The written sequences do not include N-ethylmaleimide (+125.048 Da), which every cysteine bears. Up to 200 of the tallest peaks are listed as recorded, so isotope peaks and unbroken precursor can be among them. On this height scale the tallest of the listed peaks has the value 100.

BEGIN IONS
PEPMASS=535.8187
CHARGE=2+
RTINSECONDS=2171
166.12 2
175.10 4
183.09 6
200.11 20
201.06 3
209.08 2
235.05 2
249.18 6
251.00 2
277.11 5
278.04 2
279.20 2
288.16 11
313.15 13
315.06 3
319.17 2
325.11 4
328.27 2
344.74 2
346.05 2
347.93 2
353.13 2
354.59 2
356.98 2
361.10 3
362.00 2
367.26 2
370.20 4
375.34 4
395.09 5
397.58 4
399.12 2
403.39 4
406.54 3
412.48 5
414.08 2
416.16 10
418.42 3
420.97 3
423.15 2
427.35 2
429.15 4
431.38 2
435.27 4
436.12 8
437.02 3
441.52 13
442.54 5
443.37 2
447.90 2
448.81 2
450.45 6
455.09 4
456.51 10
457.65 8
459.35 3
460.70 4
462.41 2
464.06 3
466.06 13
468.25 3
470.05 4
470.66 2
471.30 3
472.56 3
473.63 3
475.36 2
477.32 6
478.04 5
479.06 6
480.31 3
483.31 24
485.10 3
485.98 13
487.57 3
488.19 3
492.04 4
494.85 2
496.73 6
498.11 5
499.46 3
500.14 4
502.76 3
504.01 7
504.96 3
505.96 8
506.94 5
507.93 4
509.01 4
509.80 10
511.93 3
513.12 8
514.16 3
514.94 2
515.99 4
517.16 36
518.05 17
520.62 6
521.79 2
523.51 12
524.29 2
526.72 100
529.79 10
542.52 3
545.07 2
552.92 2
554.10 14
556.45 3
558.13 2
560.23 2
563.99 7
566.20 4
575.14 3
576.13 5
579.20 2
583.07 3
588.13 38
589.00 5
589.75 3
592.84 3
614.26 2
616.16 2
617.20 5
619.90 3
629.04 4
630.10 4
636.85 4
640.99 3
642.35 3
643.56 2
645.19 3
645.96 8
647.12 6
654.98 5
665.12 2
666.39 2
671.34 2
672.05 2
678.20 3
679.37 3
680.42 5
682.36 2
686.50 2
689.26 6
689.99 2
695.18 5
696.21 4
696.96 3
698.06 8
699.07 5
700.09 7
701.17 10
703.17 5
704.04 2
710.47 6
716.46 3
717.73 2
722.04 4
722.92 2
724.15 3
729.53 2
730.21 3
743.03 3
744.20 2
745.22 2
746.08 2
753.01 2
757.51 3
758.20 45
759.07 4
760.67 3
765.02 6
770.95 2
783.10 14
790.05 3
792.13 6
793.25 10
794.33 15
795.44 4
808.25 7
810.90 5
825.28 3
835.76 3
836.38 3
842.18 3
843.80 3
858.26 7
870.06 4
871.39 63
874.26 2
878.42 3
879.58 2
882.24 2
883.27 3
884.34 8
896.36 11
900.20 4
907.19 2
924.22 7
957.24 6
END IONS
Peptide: AQLGLATQIR (0.99)
Mods: none; Elemental formula: C46H83N15O14; Calculated mass: 1069.6244 Da; Mass error: -1.4 ppm; Explained intensity: 38%; Observed mass: 1069.623 Da
Fragment assignments: 200.11 (b2) | 288.16 (y2) | 313.15 (b3) | 416.16 (y3) | 436.12 (y8^2+) | 466.06 (b5-17) | 483.31 (b5) | 517.16 (y4) | 526.72 (prec-18^2+) | 554.10 (b6) | 588.13 (y5) | 589.00 (y5 iso1) | 701.17 (y6) | 758.20 (y7) | 759.07 (y7 iso1) | 783.10 (b8) | 871.39 (y8) | 896.36 (b9)

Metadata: The protein sample was treated with trypsin for digestion. Recorded with CID fragmentation (instrument: Orbitrap Fusion Lumos). The fragment scans are low resolution (about ±0.5 m/z).